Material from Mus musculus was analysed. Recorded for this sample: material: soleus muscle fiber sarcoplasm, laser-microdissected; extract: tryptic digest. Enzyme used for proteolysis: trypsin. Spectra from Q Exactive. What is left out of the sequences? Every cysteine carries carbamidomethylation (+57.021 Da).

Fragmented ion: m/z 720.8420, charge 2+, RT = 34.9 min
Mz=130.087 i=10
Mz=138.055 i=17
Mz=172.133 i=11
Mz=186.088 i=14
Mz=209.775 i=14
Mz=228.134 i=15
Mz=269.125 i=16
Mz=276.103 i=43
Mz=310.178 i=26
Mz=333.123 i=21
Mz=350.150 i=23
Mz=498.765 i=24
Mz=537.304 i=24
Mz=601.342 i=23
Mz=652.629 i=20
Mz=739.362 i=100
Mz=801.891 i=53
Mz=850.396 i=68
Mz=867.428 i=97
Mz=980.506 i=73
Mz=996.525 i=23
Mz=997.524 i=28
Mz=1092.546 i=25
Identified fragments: {"y2 +YK": 310.18, "y4 +NL": 537.30, "y6 +SD": 739.36, "y7 +Q": 867.43, "y8 +I": 980.51, "b2 +NA": 186.09, "b3 +M(+15.99)": 333.12, "y1-NH3": 130.09, "y7-NH3": 850.40, "b3-CH4SO": 269.13, "int NL": 228.13, "int M(+15.99)Q": 276.10}
Hits:
1) NAM(+15.99)QIQSDNLYK (0.99)
PTMs: oxidation on M3
Formula: C60H97N17O22S
Theoretical neutral mass: 1439.6715 Da
Explained intensity: 66%
Backbone bonds with an ion: 7 of 11
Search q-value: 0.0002
Neutral mass: 1439.669 Da
Residues the ladder does not order: N1-A2, S7-D8, N9-L10, Y11-K12